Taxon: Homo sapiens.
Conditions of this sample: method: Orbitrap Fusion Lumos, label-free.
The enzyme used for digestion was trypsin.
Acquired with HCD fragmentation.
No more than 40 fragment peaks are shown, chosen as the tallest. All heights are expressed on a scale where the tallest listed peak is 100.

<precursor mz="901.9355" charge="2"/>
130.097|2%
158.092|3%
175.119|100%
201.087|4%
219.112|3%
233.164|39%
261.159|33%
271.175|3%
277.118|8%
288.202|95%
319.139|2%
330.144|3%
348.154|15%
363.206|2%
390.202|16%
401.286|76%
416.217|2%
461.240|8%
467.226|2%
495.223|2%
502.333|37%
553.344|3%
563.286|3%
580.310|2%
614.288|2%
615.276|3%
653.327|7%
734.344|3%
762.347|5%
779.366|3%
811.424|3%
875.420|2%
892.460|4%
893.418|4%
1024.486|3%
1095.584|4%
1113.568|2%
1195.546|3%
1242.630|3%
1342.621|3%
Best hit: LFEAFGNIEEC(triox)TILR
Probability correct: 0.90
Modified residues: trioxidation on C11
Monoisotopic mass: 1801.8557 Da
Precursor mass error: +0.4 ppm
Share of listed intensity explained: 93%
Bond coverage: 11 of 14
Organism: Homo sapiens
Measured neutral mass: 1801.856 Da
Residues the ladder does not order: L1-F2, G6-N7
Assigned peaks: 158.092 (y1-NH3), 175.119 (y1), 201.087 (int(EA)), 219.112 (int(AF)), 233.164 (a2), 261.159 (b2), 271.175 (y2-NH3), 277.118 (int(FE)), 288.202 (y2), 319.139 (int(FGN)), 330.144 (int(FEA-H2O)), 348.154 (int(FEA)), 390.202 (b3), 401.286 (y3), 461.240 (b4), 495.223 (int(FEAF)), 502.333 (y4), 653.327 (y5), 762.347 (b7-NH3), 779.366 (b7), 875.420 (b8-NH3), 892.460 (b8), 893.418 (parent-NH3^2), 1024.486 (y8), 1195.546 (y10), 1342.621 (y11)